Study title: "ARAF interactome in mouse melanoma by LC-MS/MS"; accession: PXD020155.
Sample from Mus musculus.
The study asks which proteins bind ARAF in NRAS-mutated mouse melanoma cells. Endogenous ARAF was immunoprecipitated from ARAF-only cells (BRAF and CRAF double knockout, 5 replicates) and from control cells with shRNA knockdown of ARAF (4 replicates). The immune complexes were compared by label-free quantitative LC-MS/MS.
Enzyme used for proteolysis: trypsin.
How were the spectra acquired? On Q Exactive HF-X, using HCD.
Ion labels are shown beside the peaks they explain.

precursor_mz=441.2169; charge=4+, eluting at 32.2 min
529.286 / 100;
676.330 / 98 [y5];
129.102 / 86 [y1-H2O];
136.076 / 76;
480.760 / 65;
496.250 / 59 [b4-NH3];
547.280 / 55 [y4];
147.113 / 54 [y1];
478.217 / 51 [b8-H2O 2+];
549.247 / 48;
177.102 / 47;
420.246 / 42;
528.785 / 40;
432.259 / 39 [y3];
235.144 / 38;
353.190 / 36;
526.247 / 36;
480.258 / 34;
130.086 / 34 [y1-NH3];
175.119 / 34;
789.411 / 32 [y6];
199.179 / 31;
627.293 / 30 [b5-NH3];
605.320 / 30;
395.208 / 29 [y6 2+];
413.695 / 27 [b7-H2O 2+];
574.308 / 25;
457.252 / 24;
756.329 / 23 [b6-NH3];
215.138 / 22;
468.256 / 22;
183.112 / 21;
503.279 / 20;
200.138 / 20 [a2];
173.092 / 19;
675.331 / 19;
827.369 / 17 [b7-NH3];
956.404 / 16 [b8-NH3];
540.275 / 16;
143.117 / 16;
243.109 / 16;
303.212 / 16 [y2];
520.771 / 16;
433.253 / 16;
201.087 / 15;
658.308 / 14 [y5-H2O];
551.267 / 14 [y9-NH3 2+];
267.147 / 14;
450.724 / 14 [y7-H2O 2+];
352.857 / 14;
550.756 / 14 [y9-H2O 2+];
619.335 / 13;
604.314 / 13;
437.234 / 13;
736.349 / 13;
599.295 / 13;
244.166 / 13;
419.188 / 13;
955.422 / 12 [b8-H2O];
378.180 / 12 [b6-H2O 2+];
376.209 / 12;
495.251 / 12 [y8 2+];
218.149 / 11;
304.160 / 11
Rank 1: QVREMEAELEDERK
Confidence: confident
PTMs: none; Chemical formula: C71H120N22O28S; Calculated monoisotopic mass: 1760.8363 Da; Error: +1.2 ppm; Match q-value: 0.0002; From protein: Myosin-9 (Myh9, Q8VDD5); Residues: 1590-1603; Protein's organism: Mus musculus; Order not shown by the fragments: Q1-E6, A7-E8